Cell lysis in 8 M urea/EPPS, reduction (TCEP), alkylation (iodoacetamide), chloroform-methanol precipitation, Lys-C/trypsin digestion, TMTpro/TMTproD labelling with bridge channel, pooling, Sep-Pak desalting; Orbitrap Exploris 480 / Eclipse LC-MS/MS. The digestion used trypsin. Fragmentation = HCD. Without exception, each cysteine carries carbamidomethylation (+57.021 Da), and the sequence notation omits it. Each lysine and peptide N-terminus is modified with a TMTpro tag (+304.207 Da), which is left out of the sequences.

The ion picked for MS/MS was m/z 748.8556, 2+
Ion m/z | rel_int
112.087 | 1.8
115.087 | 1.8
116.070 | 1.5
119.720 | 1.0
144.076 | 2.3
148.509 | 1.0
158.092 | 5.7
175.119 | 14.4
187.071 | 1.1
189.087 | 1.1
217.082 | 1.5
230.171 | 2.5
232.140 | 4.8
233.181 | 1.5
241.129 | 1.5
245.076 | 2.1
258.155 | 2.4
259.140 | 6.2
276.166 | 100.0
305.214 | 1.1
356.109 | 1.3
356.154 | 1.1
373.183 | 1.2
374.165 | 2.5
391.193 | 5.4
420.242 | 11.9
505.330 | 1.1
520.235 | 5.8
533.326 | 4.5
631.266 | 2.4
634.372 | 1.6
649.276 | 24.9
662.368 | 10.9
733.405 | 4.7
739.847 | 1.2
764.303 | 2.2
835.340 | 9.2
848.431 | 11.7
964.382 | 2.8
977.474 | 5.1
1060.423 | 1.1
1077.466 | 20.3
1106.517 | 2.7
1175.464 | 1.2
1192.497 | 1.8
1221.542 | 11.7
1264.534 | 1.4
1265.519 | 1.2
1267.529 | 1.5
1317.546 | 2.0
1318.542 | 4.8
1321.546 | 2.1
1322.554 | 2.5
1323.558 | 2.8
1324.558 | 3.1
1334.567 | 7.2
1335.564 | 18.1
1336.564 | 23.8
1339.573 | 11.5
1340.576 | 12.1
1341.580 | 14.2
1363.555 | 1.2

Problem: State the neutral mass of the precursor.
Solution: (m/z − 1.00728) × 2 = 1495.697 Da.

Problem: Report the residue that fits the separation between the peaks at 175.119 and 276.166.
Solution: Between the peaks lies a gap of 101.047, matching threonine (T), for which the residue mass is 101.048.

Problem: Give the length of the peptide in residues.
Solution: A total of 10 residues.

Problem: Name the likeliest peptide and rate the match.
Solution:
1. DLEADEEDTR | near certain

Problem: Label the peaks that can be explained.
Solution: 112.09 -> imm(R-NH3); 158.09 -> y1-NH3; 175.12 -> y1; 187.07 -> internal-AD; 189.09 -> internal-DT-CO; 217.08 -> internal-DT; 245.08 -> internal-DE; 258.16 -> y2-H2O; 259.14 -> y2-NH3; 276.17 -> y2; 305.21 -> intact tag; 373.18 -> y3-H2O; 374.17 -> y3-NH3; 391.19 -> y3; 420.24 -> b1; 505.33 -> a2; 520.24 -> y4; 533.33 -> b2; 631.27 -> y5-H2O; 634.37 -> a3; 649.28 -> y5; 662.37 -> b3; 733.41 -> b4; 739.85 -> precursor-H2O²⁺; 764.30 -> y6; 835.34 -> y7; 848.43 -> b5; 964.38 -> y8; 977.47 -> b6; 1077.47 -> y9; 1106.52 -> b7; 1221.54 -> b8

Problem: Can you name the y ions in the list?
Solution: y1, y2, y3, y4, y5, y6, y7, y8 and y9.

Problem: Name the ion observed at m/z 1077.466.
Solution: It is y9 at m/z 1077.466: the last 9 residues (LEADEEDTR), charge 1+.